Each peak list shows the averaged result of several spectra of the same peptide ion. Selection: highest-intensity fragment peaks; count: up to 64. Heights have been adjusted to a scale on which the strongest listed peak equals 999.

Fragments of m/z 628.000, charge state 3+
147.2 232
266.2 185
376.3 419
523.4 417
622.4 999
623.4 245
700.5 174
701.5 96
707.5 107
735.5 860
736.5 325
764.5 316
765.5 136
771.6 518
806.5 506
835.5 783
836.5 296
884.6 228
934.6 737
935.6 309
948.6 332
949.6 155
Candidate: HQQEVLAQIAM(ox)LQTQK - 99%
Theoretical neutral mass: 1880.9778 Da
Intensity explained: 73%
Cleavages seen: 9 of 15
Residues whose order the peaks leave open: H1-Q2, Q3-E4, V5-L6, M11-Q13, T14-Q15
Peak labels:
  147.2 y1
  266.2 b2
  376.3 y3
  523.4 b4
  707.5 a6
  735.5 b6
  736.5 b6 isotope
  764.5 y6
  765.5 y6 isotope
  806.5 b7
  835.5 y7
  836.5 y7 isotope
  934.6 b8
  935.6 b8 isotope
  948.6 y8
  949.6 y8 isotope

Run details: The sample was sourced from Zea mays. Fragmentation = HCD. The fragment scans are low resolution (about ±0.5 m/z).